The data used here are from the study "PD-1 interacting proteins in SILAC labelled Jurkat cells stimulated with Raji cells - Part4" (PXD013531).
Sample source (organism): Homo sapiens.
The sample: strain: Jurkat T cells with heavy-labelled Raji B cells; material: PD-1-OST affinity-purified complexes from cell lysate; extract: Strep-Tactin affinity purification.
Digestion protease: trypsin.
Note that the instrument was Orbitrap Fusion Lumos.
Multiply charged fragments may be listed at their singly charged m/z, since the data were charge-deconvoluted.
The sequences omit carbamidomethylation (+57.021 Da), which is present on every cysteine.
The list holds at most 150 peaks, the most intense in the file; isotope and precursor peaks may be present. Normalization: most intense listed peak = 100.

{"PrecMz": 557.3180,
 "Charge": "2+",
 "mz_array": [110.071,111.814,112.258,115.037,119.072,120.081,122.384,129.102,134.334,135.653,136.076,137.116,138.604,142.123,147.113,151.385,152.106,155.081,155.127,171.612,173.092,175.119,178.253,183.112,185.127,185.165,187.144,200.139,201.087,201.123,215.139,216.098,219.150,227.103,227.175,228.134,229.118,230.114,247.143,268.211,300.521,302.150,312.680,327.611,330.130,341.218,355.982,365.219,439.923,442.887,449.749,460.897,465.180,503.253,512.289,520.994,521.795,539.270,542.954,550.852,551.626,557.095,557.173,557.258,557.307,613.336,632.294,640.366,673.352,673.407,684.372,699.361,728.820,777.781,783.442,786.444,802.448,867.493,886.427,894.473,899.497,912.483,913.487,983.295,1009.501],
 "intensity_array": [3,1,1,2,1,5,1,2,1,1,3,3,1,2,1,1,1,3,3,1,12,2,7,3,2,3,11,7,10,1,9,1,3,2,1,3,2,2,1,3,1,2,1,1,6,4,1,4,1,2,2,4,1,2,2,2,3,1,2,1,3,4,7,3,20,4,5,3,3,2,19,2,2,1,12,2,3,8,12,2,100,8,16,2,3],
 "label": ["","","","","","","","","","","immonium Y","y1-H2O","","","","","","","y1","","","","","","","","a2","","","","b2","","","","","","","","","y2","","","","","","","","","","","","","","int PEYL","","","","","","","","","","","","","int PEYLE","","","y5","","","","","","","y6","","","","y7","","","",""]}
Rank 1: LTPEYLELK(+8) (strong)
Modified residues: a heavy SILAC label on K9
Elemental formula: C46[13C]6H84N8[15N]2O16
Theoretical neutral mass: 1112.6209 Da
Precursor mass error: +0.5 ppm
Protein: Erlin-1 (ERLIN1, O75477)
Protein positions: 278-286
Precursor neutral mass: 1112.621 Da